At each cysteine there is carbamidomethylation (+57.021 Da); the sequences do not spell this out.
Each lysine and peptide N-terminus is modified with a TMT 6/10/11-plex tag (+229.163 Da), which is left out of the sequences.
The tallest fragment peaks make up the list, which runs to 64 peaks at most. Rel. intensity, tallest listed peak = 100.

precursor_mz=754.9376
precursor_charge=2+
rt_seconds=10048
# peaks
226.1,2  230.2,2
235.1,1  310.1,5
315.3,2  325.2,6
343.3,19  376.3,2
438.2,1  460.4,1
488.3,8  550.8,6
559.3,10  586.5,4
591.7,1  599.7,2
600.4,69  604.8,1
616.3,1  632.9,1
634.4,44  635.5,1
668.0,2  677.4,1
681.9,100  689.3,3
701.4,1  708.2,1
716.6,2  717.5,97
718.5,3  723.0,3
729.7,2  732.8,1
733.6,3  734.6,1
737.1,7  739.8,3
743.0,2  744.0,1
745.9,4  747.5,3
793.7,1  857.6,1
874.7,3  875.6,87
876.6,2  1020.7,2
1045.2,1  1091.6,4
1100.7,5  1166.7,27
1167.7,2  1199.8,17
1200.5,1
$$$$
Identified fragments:
310.1,y3
343.3,b1
634.4,y6
635.5,y6 isotope
745.9,prec-18^2
747.5,b5
875.6,y8 or b6
1100.7,b8
1166.7,y11
1167.7,y11 isotope
1199.8,b9
Candidate peptides:
- LPPPLQPQVYAG: 99%
Precursor mass error: +0.3 ppm
Share of listed intensity explained: 37%
Bonds covered: 5 of 11
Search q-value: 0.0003
Protein's organism: Homo sapiens

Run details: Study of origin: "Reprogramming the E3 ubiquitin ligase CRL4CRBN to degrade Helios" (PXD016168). The sample was taken from Homo sapiens. Conditions of this sample: run type: fraction series; strain: Jurkat; material: cells; health: T-cell acute lymphoblastic leukemia cell line; time: 4 hours; tmt channels: vehicle (DMSO) x3, ALV1 1 µM, ALV2 1 µM; fraction: 22. Digested with trypsin. Fragmentation by CID; spectra measured on Orbitrap Fusion Lumos. Expect fragment mass errors of up to 0.5 m/z.